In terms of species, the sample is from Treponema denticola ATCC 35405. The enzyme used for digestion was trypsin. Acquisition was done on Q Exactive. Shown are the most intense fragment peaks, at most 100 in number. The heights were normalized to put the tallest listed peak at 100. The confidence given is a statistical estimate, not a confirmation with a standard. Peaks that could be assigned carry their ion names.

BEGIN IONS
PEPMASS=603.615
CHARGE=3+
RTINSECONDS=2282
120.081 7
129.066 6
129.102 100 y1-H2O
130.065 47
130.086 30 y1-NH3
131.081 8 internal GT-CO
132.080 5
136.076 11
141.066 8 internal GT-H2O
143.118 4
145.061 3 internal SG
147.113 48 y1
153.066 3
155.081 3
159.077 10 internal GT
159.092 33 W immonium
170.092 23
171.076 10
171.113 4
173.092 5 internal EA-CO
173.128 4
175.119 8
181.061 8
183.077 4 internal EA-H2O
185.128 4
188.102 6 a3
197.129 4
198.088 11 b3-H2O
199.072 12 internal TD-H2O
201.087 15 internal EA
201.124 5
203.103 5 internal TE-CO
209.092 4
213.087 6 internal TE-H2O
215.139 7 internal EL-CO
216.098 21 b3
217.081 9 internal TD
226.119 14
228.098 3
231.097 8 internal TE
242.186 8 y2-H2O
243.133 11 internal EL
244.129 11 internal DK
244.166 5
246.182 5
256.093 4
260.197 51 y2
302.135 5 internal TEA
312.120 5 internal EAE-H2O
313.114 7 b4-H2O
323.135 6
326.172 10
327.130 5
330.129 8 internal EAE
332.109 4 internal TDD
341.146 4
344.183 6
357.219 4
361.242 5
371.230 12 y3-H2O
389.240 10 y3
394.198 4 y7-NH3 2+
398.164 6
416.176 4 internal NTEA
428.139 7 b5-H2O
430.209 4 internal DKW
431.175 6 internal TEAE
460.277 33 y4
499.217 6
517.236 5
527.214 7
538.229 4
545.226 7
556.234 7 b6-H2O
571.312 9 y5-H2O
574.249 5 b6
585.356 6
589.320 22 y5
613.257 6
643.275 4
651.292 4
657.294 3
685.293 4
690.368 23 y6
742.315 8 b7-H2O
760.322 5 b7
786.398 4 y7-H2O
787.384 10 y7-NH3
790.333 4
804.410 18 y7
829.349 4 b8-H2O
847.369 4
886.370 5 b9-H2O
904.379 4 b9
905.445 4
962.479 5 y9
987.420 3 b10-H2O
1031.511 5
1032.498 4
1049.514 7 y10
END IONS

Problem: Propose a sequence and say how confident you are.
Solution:
- GGTDDKWSGTNTEAELK (99%)